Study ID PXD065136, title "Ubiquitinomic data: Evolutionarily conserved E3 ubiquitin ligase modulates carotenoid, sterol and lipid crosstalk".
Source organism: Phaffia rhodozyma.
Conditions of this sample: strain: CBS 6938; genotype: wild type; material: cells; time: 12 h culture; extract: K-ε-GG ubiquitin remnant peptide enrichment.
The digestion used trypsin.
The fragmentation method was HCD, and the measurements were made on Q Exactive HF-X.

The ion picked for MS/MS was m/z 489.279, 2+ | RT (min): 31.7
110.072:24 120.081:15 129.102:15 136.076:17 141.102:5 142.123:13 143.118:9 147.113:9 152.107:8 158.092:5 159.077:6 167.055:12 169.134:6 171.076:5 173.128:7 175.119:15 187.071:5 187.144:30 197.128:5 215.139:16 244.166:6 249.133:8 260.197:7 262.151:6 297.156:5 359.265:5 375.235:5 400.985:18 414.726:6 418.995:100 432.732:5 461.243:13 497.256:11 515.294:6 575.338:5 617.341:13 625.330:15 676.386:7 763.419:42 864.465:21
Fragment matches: 129.102 y1-18, 147.113 y1, 187.144 a2, 197.128 b2-18, 215.139 b2, 260.197 y2, 359.265 y3, 432.732 y8^2, 575.338 y5, 676.386 y6, 763.419 y7, 864.465 y8
Top candidate: LTSTSEVLK
Match confidence: high, 99%
Competing matches: none found
Elemental formula: C42H76N10O16
Monoisotopic mass: 976.5441 Da
Backbone bonds with an ion: 7 of 8
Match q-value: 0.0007
Source protein: ATP synthase subunit 5, mitochondrial (A0A0F7SL48)
Organism: Phaffia rhodozyma